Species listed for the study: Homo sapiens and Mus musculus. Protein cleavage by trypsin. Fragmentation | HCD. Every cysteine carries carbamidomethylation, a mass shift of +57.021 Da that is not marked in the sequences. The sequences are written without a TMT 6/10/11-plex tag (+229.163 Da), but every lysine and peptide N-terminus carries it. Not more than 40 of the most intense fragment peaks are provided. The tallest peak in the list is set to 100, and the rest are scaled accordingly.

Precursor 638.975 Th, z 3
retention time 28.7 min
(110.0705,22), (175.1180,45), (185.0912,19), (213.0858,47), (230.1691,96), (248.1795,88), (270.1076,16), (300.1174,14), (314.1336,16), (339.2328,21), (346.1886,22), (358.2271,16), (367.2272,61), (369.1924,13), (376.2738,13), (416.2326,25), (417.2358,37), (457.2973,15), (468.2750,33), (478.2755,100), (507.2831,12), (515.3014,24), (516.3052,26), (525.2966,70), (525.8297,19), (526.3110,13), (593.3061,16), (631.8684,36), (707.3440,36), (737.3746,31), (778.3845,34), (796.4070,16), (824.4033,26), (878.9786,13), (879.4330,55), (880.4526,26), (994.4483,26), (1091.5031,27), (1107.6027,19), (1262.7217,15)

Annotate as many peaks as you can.
175.1180 y1; 478.2755 y4; 593.3061 y5; 707.3440 y6; 778.3845 y7; 879.4330 y8; 994.4483 y9; 1091.5031 y10; 367.2272 b1; 468.2750 b2; 525.2966 b3; 737.3746 b5; 369.1924 b5^2; 824.4033 b6; 507.2831 b3-18; 339.2328 a1; 796.4070 a6; 185.0912 internal SP; 213.0858 internal PN[Deamidated]; 270.1076 internal GPN[Deamidated]; 300.1174 internal PN[Deamidated]S; 314.1336 internal PDT; 110.0705 immonium H; 230.1691 intact tag

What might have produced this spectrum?
HTGPN[Deamidated]SPDTANDGFVR, 95%